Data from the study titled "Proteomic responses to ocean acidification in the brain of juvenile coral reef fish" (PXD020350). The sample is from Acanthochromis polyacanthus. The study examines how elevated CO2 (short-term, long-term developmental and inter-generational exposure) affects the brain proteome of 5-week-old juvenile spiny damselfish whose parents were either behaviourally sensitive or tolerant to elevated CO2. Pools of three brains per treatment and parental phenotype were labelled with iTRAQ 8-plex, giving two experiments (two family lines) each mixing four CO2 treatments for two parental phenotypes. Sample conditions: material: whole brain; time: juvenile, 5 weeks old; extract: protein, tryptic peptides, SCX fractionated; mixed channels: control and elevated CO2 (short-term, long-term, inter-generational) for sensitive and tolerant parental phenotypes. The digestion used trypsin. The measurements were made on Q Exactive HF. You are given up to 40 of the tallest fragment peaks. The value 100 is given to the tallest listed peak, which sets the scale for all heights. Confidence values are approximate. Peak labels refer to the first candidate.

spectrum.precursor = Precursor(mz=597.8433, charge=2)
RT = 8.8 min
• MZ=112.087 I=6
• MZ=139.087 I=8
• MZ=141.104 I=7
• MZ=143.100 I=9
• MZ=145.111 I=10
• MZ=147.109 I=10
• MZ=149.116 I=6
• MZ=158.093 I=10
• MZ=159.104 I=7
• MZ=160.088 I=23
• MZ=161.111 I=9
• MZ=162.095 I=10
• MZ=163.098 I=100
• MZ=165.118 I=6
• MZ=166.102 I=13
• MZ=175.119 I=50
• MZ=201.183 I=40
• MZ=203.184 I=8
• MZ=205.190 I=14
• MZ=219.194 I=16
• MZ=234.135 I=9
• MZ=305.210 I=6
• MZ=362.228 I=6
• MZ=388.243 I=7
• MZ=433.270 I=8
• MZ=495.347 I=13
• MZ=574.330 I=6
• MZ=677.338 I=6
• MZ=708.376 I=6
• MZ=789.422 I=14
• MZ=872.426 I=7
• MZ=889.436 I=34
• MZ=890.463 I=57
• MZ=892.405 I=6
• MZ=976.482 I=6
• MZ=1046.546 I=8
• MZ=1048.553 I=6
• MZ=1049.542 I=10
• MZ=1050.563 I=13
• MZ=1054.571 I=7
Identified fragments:
175.119  y1
789.422  y7
158.093  y1-NH3
112.087  imm R-NH3
708.376  b4
305.210  intact tag
Shortlist: {"[iTRAQ8plex]-TSNTVNVR": 0.90}
Elemental formula: C42[13C]7H87N16[15N]O17; Theoretical neutral mass: 1193.6671 Da; Bond coverage: 3 of 7; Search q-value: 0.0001; Source protein: threonine--tRNA ligase (A0A3Q1GDF8); Position in protein: 683-690; Species: Acanthochromis polyacanthus; Residues whose order the peaks leave open: S2-T4, V5-V7